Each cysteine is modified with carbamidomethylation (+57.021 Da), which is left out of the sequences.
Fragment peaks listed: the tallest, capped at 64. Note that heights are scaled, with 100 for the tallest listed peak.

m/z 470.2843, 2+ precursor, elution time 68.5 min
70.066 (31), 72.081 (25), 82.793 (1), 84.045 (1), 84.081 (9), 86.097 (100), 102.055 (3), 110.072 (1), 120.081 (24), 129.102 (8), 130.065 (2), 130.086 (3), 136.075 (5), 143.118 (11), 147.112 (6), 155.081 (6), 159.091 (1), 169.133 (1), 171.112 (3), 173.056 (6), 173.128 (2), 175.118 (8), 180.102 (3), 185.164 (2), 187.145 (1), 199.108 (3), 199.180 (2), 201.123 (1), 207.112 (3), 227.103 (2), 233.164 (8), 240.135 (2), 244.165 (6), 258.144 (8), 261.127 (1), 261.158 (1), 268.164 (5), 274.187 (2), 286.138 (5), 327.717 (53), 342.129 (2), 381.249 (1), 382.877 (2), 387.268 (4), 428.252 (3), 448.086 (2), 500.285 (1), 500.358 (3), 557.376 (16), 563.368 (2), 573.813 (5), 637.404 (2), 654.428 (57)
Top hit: DGLPGLLVR (tentative); or DGLPGLIVR (tentative)
Leucine and isoleucine cannot be told apart here.
Neutral mass: 938.554 Da
Labelled peaks (first sequence): 70.066 [imm(P)] | 72.081 [imm(V)] | 86.097 [imm(L/I)] | 143.118 [internal GL-CO] | 155.081 [internal PG] | 171.112 [internal GL] | 173.056 [b2] | 175.118 [y1] | 258.144 [a3] | 268.164 [internal GLP] | 274.187 [y2] | 286.138 [b3] | 327.717 [y6 2+] | 381.249 [internal LPGL] | 387.268 [y3] | 500.358 [y4] | 557.376 [y5] | 637.404 [y6-NH3] | 654.428 [y6]

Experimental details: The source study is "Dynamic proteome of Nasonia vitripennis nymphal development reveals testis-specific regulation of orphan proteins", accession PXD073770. The biological source of the sample is Nasonia vitripennis. The peptides result from digestion with trypsin. These spectra were measured on Q Exactive HF.